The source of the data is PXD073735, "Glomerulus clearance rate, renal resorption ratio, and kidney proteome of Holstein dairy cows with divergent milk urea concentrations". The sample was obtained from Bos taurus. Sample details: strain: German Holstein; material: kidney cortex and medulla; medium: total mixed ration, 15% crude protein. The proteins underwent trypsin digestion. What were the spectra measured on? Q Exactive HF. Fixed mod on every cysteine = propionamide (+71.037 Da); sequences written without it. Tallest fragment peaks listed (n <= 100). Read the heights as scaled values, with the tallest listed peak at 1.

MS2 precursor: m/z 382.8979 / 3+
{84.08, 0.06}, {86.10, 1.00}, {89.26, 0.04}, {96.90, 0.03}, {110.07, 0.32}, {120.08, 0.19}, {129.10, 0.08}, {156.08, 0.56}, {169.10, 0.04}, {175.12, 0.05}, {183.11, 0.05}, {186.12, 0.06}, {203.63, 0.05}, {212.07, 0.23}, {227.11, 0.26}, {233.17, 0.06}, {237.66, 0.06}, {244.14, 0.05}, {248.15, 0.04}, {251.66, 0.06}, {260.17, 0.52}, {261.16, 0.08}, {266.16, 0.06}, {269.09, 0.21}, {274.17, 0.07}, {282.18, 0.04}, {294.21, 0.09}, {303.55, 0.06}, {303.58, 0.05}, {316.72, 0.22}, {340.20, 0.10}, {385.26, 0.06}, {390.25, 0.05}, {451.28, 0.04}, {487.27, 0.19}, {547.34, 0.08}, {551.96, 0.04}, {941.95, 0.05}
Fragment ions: y1 +H = 156.08, y2 +A = 227.11, y3 +L = 340.20, y4 +F = 487.27, y4 2+ = 244.14, b2 +HK = 266.16, b5 +PAL = 547.34, b5 2+ = 274.17, b2-H2O = 248.15, int(PA) = 169.10, int(LF-CO) = 233.17, int(LF) = 261.16, int(PAL) = 282.18, Imm-K-NH3 = 84.08, Imm-L/I = 86.10, Imm-H = 110.07, Imm-F = 120.08
Peptide call: HKPALLFLAH
How sure: 0.99
Mods: none | Formula: C56H87N15O11 | Theoretical neutral mass: 1145.6709 Da | Precursor mass error: +0.8 ppm | Cleavages seen: 6 of 9 | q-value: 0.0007 | Protein match: Alanine--glyoxylate aminotransferase (AGXT, A7MBF1) | Protein positions: 168-177 | Measured neutral mass: 1145.672 Da | Peptide ends: one end was not made by the enzyme | Order not shown by the fragments: H1-K2, P3-L5